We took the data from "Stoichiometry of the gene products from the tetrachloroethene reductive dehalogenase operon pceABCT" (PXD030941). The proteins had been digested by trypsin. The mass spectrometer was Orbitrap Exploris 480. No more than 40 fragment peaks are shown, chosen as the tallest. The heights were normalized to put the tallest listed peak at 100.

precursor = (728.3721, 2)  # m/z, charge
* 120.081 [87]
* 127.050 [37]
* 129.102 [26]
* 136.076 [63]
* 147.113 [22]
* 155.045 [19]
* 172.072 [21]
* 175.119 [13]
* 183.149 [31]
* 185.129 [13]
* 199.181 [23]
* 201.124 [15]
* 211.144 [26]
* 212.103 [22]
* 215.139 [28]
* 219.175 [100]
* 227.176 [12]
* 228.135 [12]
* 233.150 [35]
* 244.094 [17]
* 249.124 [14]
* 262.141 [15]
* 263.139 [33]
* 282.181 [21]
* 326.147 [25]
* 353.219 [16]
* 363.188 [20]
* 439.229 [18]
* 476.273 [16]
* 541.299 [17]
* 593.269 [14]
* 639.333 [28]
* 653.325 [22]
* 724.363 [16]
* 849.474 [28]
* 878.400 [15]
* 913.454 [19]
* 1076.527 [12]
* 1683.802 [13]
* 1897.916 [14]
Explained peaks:
ion	m/z
y2 +TL	233.150
b2 +LL	227.176
b8	913.454
b9 +Y	1076.527
y2-H2O	215.139
y5-H2O	653.325
a2	199.181
imm F	120.081
imm Y	136.076
Putative IDs: {"LLSEQVDQYFTL": "75%"}
Neutral mass: 1454.730 Da